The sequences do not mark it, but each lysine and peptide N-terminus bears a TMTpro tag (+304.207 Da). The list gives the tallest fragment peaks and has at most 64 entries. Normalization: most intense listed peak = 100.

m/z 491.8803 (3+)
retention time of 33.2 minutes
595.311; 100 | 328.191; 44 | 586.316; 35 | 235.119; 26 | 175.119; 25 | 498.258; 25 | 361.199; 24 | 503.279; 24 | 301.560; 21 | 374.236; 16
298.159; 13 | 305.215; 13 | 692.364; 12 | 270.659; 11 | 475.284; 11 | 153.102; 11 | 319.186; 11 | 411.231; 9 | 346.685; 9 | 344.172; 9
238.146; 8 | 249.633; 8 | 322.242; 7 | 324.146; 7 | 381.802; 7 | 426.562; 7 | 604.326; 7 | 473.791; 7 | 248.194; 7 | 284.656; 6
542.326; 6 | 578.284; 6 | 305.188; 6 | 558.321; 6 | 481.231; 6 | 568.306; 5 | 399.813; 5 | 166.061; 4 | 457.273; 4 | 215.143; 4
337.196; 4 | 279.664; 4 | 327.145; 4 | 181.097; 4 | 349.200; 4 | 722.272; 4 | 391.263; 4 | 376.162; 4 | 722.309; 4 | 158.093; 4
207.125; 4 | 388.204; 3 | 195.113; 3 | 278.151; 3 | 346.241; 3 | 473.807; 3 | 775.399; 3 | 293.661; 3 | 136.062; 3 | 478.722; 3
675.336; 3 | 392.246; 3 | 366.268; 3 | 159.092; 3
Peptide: S[Phospho]ET[Phospho]PPHWR
Est. probability: 99%
Modifications: phosphorylation on S1 and phosphorylation on T3; Molecular formula: C53[13C]7H91N15[15N]2O22P2; Calculated mass: 1472.6175 Da; Precursor mass error: +1.0 ppm; Share of listed intensity explained: 50%; Cleavages seen: 5 of 7; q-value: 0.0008; Source protein: Peptidyl-prolyl cis-trans isomerase G (Ppig, A2AR02); Position in protein: 354-361
Peak assignments:
595.311; 100 y4 | 328.191; 44 n/a | 586.316; 35 n/a | 235.119; 26 internal PH | 175.119; 25 y1 | 498.258; 25 y3 | 361.199; 24 y2 | 503.279; 24 b2-H3PO4 | 301.560; 21 n/a | 374.236; 16 n/a
298.159; 13 y4^2 | 305.215; 13 cleaved tag | 692.364; 12 y5 | 270.659; 11 n/a | 475.284; 11 n/a | 153.102; 11 n/a | 319.186; 11 n/a | 411.231; 9 n/a | 346.685; 9 y5^2 | 344.172; 9 y2-NH3
238.146; 8 n/a | 249.633; 8 y3^2 | 322.242; 7 n/a | 324.146; 7 internal HW | 381.802; 7 n/a | 426.562; 7 n/a | 604.326; 7 n/a | 473.791; 7 n/a | 248.194; 7 n/a | 284.656; 6 n/a
542.326; 6 n/a | 578.284; 6 y4-NH3 | 305.188; 6 n/a | 558.321; 6 n/a | 481.231; 6 y3-NH3 | 568.306; 5 n/a | 399.813; 5 n/a | 166.061; 4 n/a | 457.273; 4 n/a | 215.143; 4 n/a
337.196; 4 n/a | 279.664; 4 n/a | 327.145; 4 n/a | 181.097; 4 n/a | 349.200; 4 n/a | 722.272; 4 n/a | 391.263; 4 n/a | 376.162; 4 n/a | 722.309; 4 n/a | 158.093; 4 y1-NH3
207.125; 4 internal PH-CO | 388.204; 3 y6-H3PO4^2 | 195.113; 3 internal PP | 278.151; 3 n/a | 346.241; 3 n/a | 473.807; 3 n/a | 775.399; 3 y6-H3PO4 | 293.661; 3 n/a | 136.062; 3 n/a | 478.722; 3 n/a
675.336; 3 y5-NH3 | 392.246; 3 n/a | 366.268; 3 n/a | 159.092; 3 Imm-W

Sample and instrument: Organism of origin: Mus musculus. Experimental condition: material: brain. The digesting enzyme was trypsin. Fragment spectra were generated by HCD and measured on Q Exactive HF.